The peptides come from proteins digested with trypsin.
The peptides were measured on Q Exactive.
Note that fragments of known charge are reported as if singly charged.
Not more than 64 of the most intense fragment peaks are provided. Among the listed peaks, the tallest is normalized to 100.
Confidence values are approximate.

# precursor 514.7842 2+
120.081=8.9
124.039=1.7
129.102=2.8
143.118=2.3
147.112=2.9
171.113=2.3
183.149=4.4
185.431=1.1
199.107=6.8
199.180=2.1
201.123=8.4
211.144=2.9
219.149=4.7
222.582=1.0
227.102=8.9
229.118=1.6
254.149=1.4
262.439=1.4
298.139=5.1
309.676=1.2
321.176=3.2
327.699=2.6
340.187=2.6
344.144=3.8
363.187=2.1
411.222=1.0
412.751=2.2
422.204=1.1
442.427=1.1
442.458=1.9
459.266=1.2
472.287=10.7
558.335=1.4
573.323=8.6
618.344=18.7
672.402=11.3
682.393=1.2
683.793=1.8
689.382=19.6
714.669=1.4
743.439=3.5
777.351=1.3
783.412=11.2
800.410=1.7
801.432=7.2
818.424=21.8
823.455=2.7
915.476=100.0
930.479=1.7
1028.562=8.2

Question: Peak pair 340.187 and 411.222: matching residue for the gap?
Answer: The gap comes to 71.035. The residue that fits is alanine (A), residue mass 71.037.

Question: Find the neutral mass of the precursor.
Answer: The expression (m/z − 1.00728) × 2 evaluates to 1027.554 Da.

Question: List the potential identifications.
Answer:
#1 LPEAPSLSSK | very strong, 99%

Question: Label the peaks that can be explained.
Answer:
129.102  y1-H2O
147.112  y1
183.149  a2
199.107  internal PE-CO
201.123  internal SL
211.144  b2
227.102  internal PE
298.139  internal PEA
309.676  y6^2
321.176  y3
340.187  b3
411.222  b4
618.344  y6
689.382  y7
800.410  y8-H2O
818.424  y8
915.476  y9
1028.562  prec

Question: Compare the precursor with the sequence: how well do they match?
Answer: m/z (calc) = 514.7848; error = -1.1 ppm.